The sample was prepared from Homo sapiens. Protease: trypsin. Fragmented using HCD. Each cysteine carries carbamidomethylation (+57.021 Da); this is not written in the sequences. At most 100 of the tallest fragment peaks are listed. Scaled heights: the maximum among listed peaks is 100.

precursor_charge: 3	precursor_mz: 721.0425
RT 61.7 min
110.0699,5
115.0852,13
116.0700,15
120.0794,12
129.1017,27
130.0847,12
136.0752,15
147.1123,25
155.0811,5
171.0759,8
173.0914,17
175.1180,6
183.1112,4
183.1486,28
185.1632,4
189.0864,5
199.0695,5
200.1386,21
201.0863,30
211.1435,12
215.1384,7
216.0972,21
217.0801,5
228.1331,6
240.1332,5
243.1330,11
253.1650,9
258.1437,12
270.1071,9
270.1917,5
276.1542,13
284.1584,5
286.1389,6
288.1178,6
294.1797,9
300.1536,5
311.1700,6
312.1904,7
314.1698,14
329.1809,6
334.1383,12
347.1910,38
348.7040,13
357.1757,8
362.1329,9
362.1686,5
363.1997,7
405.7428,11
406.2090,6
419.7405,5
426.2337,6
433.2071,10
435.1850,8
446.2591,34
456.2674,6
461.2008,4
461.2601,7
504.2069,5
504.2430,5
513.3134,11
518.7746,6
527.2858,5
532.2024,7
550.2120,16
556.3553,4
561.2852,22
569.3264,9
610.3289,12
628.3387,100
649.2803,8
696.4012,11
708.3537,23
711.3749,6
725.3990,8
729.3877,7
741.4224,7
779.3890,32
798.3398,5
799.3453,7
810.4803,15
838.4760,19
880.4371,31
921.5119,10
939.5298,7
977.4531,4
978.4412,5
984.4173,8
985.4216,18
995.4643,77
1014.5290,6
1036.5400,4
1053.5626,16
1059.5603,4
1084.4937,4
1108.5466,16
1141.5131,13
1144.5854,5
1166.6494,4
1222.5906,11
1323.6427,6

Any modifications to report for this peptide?
Yes. Modification entry: deamidation on N11.

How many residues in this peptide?
The peptide has 19 residues.

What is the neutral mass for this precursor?
With 1.00728 as the proton mass, (m/z − 1.00728) × 3 = 2160.106 Da.

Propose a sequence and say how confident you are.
{"LRKDDPLTNLN[Deamidated]TAFDVAEK": 0.99}

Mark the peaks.
120.0794 (imm F), 129.1017 (y1-H2O), 130.0847 (y1-NH3), 147.1123 (y1), 155.0811 (int. TA-H2O), 173.0914 (int. TA), 183.1486 (int. PL-CO), 189.0864 (int. N[Deamidated]T-CO), 199.0695 (int. N[Deamidated]T-H2O), 200.1386 (int. NL-CO), 201.0863 (int. AE), 211.1435 (int. PL), 215.1384 (int. LT), 216.0972 (int. TN), 217.0801 (int. N[Deamidated]T), 228.1331 (int. NL), 253.1650 (b2-NH3), 258.1437 (y2-H2O), 270.1071 (int. N[Deamidated]TA-H2O), 270.1917 (b2), 276.1542 (y2), 286.1389 (int. DVA), 288.1178 (int. N[Deamidated]TA), 294.1797 (int. PLT-H2O), 300.1536 (int. VAE), 312.1904 (int. PLT), 329.1809 (y3-H2O), 334.1383 (int. AFD), 347.1910 (y3), 362.1686 (int. FDV), 363.1997 (b6++), 419.7405 (b7++), 426.2337 (int. PLTN), 433.2071 (int. AFDV), 435.1850 (int. N[Deamidated]TAF), 446.2591 (y4), 461.2601 (b8-H2O++), 513.3134 (b4), 518.7746 (b9-NH3++), 527.2858 (b9++), 561.2852 (y5), 610.3289 (b5-H2O), 628.3387 (b5), 708.3537 (y6), 779.3890 (y7), 810.4803 (a7), 838.4760 (b7), 880.4371 (y8), 921.5119 (b8-H2O), 939.5298 (b8), 977.4531 (y9-H2O), 978.4412 (y9-NH3), 995.4643 (y9), 1036.5400 (b9-NH3), 1053.5626 (b9), 1108.5466 (y10), 1166.6494 (b10), 1222.5906 (y11), 1323.6427 (y12)

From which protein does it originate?
Alpha-actinin-1 (ACTN1, P12814), residues 196 to 214.

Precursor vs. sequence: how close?
By calculation the m/z is 721.0427, which means an error of -0.3 ppm.

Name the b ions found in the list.
b2, b4, b5, b6, b7, b8, b9 and b10.

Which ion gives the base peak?
That peak, m/z 628.3387, is b5: the first 5 residues (LRKDD), charge 1+.